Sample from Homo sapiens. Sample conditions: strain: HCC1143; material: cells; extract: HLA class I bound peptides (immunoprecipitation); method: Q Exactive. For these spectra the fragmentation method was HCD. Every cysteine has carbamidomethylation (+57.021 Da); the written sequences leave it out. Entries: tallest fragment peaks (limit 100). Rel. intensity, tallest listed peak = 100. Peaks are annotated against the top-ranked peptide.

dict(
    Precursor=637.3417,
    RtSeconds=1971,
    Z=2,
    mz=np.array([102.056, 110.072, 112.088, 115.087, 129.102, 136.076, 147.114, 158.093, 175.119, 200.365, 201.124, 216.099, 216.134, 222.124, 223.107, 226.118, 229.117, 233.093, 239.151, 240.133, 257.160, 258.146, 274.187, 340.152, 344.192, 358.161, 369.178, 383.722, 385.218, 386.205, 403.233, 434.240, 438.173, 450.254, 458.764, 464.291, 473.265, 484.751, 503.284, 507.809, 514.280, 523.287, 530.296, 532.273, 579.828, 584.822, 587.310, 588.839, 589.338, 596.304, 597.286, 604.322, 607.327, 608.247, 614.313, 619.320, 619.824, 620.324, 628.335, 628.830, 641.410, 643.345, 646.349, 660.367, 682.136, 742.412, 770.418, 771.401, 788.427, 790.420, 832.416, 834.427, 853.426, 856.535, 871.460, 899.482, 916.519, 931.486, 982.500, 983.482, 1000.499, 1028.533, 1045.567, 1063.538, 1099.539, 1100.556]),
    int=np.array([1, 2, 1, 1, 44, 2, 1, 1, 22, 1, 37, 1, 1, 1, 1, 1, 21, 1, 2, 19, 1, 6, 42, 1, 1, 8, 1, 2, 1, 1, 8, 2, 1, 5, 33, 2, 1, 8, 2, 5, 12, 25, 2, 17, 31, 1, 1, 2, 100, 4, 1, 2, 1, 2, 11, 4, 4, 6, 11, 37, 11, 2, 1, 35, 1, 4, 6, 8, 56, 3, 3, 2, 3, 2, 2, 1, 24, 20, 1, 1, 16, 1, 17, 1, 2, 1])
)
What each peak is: y1 +R 175.119 | y2 +V 274.187 | y3 +E 403.233 | y4 +E 532.273 | y5 +K 660.367 | y6 +Q 788.427 | y7 +K 916.519 | y7(2+) 458.764 | y8 +E 1045.567 | y8(2+) 523.287 | y9(2+) +L 579.828 | b2 +DL 229.117 | b3 +E 358.161 | b5 +KQ 614.313 | b6 +K 742.412 | b7 +E 871.460 | b8 +E 1000.499 | y1-NH3 158.093 | y2-NH3 257.160 | y3-H2O 385.218 | y3-NH3 386.205 | y5-NH3 643.345 | y6-H2O 770.418 | y6-NH3 771.401 | y7-NH3 899.482 | y7-NH3(2+) 450.254 | y8-NH3 1028.533 | y8-H2O(2+) 514.280 | b3-H2O 340.152 | b5-H2O 596.304 | b5-NH3 597.286 | b8-NH3 983.482 | a2 201.124 | parent-H2O(2+) 628.335 | parent-NH3(2+) 628.830 | internal EK-H2O 240.133 | internal EK 258.146 | imm E 102.056 | imm R-NH3 112.088
First choice: DLEKQKEEVR (confident, 99%)
Modified residues: none
Monoisotopic mass: 1272.6674 Da
Mass error: +1.2 ppm
Share of listed intensity explained: 67%
Backbone bonds with an ion: 9 of 9